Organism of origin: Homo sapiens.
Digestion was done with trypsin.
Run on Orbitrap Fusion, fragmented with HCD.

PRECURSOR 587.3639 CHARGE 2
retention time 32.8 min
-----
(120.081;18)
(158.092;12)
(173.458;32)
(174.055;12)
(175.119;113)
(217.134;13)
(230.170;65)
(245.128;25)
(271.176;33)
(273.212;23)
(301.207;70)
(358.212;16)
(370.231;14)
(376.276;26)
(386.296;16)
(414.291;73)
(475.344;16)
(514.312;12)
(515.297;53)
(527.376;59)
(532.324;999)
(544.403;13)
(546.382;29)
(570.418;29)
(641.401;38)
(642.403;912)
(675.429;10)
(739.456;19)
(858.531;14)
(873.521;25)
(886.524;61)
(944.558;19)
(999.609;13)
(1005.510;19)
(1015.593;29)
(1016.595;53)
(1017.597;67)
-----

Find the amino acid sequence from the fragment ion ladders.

Since the precursor at m/z 587.3639 has charge 2+, its neutral mass is 1172.713 Da.

y ions: C-terminus first, starting mass water plus a proton (19.018):
y1 175.119: +156.101 = R
y 532.324: +357.205 = a gap of unknown composition
y 873.521: +341.197 = a gap of unknown composition
Interval from the last y ion to the full peptide (MH+): 300.20 = A with the terminal +229.16

b-ion ladder, read starting at the N-terminus, from a single proton (1.007):
b1 301.207: +300.200 = A with the terminal +229.16
b2 414.291: +113.084 = L/I
b3 527.376: +113.085 = L/I
b4 642.403: +115.027 = D
b5 739.456: +97.053 = P
b6 886.524: +147.068 = F
b7 999.609: +113.085 = L/I
Going from the last b ion to the whole peptide (MH+ minus water): 156.10 = R

The matched peptide reads (tmt)-ALLDPFLR and has a calculated mass of 1172.712 Da. Caveat: nothing in these steps tells L from I.

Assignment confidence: very strong, 99%
Ion assignments: 532.324: y4; 642.403: b4; 175.119: y1; 414.291: b2; 301.207: b1; 230.170: intact tag; 886.524: b6; 527.376: b3; 515.297: y4-NH3; 271.176: y2-NH3; 245.128: internal-PF; 873.521: y7; 273.212: a1; 739.456: b5; 120.081: immonium F; 358.212: internal-PFL; 386.296: a2; 858.531: a6; 999.609: b7; 217.134: internal-PF-CO; 158.092: y1-NH3; 514.312: y4-H2O